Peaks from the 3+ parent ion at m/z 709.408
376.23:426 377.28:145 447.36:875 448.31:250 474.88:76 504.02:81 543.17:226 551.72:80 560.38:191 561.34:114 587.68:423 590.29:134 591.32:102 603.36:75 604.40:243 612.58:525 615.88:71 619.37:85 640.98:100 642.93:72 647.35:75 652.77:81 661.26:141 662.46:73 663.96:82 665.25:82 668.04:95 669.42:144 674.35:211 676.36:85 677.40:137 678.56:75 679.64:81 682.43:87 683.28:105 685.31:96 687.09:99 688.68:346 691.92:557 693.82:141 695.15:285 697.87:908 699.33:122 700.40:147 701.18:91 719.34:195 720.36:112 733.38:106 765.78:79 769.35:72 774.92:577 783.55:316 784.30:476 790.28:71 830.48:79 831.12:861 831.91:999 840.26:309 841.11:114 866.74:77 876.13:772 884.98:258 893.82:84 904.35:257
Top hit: (tmt)-YLRAAIQEYDNIAK(tmt) (possible, 60%); alternatively (tmt)-TLFQPQTGAYQTLAK(tmt) selected as M+1 (unlikely, 20%)
The fragments do not clearly separate these candidates.
Interpreted peaks, assuming the first:
  376.23 y1
  377.28 y1 13C
  447.36 y2
  448.31 y2 13C
  560.38 y3
  587.68 b8++
  669.42 b9++
  674.35 y4
  697.87 y10++
  733.38 b4 or y11++
  784.30 b11++
  840.26 b12++
  876.13 b13++

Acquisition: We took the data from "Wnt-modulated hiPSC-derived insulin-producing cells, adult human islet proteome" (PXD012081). The specimen is from Homo sapiens. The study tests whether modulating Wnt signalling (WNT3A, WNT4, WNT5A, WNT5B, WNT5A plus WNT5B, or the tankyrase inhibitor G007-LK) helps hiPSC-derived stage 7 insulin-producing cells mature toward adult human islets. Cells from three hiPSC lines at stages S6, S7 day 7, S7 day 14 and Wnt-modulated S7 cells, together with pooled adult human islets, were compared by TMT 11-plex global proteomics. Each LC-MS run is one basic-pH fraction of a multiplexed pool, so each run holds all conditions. Experimental condition: run type: fraction series; material: hiPSC-derived pancreatic endocrine cells and adult pancreatic islets (mixed in TMT pool); extract: basic pH reversed-phase peptide fraction. Peptides were generated by digestion with trypsin. How were the spectra acquired? On Orbitrap Fusion, using CID. Fragment tolerance: 0.5 m/z.